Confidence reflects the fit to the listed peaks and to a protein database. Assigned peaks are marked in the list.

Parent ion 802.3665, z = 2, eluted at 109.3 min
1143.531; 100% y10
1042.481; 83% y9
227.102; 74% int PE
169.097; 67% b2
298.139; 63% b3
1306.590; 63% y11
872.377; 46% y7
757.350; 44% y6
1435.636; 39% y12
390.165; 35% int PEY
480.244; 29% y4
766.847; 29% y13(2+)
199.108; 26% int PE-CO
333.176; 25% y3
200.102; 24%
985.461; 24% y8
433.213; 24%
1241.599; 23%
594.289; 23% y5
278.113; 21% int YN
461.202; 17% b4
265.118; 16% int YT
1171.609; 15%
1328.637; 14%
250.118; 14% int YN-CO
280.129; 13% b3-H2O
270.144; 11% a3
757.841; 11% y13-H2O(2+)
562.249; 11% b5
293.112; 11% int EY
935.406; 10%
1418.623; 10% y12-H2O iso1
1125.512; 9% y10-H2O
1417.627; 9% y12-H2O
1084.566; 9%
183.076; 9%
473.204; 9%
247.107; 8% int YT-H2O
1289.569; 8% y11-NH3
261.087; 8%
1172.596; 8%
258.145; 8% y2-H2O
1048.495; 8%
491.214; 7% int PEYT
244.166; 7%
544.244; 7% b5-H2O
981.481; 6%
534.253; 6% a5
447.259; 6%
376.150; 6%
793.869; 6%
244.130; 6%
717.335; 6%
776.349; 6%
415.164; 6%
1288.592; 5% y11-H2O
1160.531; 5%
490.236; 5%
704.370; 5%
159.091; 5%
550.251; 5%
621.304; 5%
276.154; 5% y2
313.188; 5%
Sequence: APEYTGLDYNFGEK
How sure: 99%
Elemental formula: C73H102N16O25; Theoretical neutral mass: 1602.7202 Da; Error: -1.1 ppm; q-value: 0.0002; Source protein: Probable DNA ligase (lig, O67398); Organism: Aquifex aeolicus; Termini: one end was not made by the enzyme; Order not fixed by the main ion series: E13-K14

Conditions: The analysed material came from Aquifex aeolicus. The sample: strain: VF5; material: cells; medium: SME mineral medium with thiosulfate under H2/CO2; time: late exponential phase; extract: total protein extract (5% SDS), S-Trap digestion. Proteolysis: trypsin. The instrument in this experiment was Q Exactive; ions were fragmented by HCD.